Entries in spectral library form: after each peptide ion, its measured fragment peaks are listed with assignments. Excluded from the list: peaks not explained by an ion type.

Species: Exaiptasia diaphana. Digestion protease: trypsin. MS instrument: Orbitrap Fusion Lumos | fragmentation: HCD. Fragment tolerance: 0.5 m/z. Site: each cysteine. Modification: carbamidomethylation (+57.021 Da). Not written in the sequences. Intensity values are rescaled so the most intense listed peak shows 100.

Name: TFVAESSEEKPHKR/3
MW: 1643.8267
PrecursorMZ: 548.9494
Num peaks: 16
120.09 6 imm. F
175.11 11 y1
221.18 66 a2
249.15 25 b2
453.32 6 y7-H2O^2
462.14 9 y7^2
490.67 7 b9^2
505.60 9 y8^2
537.43 27 y4
538.44 7 y4 isotope
614.15 22 y10^2
649.58 73 y11^2
665.49 7 y5
699.14 100 y12^2
772.73 6 y13^2
1097.60 5 y9
Posterior probability: 99%

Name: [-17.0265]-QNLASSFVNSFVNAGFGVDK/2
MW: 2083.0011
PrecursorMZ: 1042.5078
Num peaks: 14
120.14 60 imm. F
226.14 33 b2
311.25 50 a3
339.22 98 b3
410.23 100 b4
411.23 36 b4 isotope
418.31 65 y4
497.25 62 b5
566.26 38 b6-H2O
584.42 42 b6
622.36 42 y6
693.37 34 y7
807.51 47 y8
1254.61 32 y12
Posterior probability: 99%

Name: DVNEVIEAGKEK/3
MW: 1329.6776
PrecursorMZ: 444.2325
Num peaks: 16
129.10 62 y1-H2O
147.14 26 y1
187.15 100 a2
215.13 31 b2
258.18 14 y2-H2O
276.15 16 y2
386.31 16 y3-H2O
435.96 16 b8^2
461.27 16 y4
514.38 15 y5-H2O
532.35 24 y5
661.42 33 y6
662.42 13 y6 isotope
774.51 37 y7
775.42 16 y7 isotope
873.61 24 y8
Posterior probability: 99%

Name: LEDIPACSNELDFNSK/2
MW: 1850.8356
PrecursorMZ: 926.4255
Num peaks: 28
129.18 14 y1-H2O
147.21 6 y1
215.20 20 a2
234.20 6 y2
243.22 34 b2
340.15 7 b3-H2O
348.19 7 y3
358.22 100 b3
359.18 21 b3 isotope
443.32 19 a4
495.31 14 y4
610.38 15 y5
691.55 22 y12^2
723.45 13 y6
724.38 7 y6 isotope
852.50 8 y7
917.57 5 parent-H2O^2
966.50 7 y8
1036.46 5 y9-NH3
1053.55 16 y9
1054.56 7 y9 isotope
1213.59 15 y10
1214.55 8 y10 isotope
1284.67 9 y11
1285.65 6 y11 isotope
1364.61 7 y12-NH3
1381.63 42 y12
1382.65 28 y12 isotope
Posterior probability: 99%